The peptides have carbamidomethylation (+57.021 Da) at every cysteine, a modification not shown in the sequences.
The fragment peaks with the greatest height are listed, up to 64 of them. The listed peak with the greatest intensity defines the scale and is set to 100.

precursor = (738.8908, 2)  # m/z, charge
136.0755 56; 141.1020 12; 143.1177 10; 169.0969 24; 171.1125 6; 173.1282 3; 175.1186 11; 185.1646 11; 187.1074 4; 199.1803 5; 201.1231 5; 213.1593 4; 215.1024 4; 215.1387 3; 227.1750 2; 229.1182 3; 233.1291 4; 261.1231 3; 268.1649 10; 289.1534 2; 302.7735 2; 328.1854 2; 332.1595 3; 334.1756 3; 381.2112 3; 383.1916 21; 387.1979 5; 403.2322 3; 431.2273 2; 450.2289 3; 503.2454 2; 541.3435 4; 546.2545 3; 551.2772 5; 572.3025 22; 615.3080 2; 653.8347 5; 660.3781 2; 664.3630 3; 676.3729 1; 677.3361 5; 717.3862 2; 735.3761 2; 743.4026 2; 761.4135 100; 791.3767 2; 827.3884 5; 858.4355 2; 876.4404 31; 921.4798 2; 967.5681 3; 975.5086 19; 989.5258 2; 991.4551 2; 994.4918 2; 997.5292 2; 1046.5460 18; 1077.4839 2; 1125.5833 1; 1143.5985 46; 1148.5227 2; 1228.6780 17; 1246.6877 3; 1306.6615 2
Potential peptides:
1. GIYPAVDPLTSTSR | 99%
Bonds covered: 10 of 13 | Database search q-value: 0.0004 | Measured neutral mass: 1475.767 Da
Peak assignments: 136.08 imm(Y); 141.10 int PA-CO; 143.12 a2; 169.10 int PA; 171.11 b2; 175.12 y1; 187.11 int VD-CO; 215.10 int VD; 215.14 int LT; 233.13 int YP-CO; 261.12 int YP; 268.16 int PAV; 332.16 int YPA; 334.18 b3; 381.21 y7++; 383.19 int PAVD; 403.23 a4; 431.23 b4; 450.23 y4; 551.28 y5; 572.30 y11++; 653.83 y12++; 664.36 y6; 743.40 y7-H2O; 761.41 y7; 858.44 y8-H2O; 876.44 y8; 975.51 y9; 1046.55 y10; 1125.58 y11-H2O; 1143.60 y11; 1306.66 y12

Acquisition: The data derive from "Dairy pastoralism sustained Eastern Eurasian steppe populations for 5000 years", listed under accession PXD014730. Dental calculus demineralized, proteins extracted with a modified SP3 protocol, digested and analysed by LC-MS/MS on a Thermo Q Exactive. Digestion enzyme: trypsin. What were the spectra measured on? Q Exactive.